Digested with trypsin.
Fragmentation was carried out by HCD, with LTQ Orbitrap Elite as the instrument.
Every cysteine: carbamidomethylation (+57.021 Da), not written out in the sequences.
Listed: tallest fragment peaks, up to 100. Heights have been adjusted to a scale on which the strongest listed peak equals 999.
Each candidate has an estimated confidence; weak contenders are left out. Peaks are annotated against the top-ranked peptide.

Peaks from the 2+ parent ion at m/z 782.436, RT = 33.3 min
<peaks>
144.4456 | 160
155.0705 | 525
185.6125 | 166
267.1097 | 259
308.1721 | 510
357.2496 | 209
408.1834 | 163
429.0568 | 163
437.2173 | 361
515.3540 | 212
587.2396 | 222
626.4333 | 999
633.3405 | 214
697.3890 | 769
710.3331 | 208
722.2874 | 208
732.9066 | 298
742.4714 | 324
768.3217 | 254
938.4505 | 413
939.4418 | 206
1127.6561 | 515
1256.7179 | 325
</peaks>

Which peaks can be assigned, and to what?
{"357.25": "y3", "626.43": "y5", "1127.66": "y9", "1256.72": "y10", "697.39": "y11++", "732.91": "y12++", "308.17": "b3", "437.22": "b4", "710.33": "b6", "938.45": "b8", "267.11": "int. HE"}

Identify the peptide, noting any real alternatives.
VAHECILDIRPLK
P(correct): 99%

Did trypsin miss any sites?
No missed sites.

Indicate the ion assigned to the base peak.
m/z 626.4333 is labelled y5, which refers to the last 5 residues (IRPLK), charge 1+.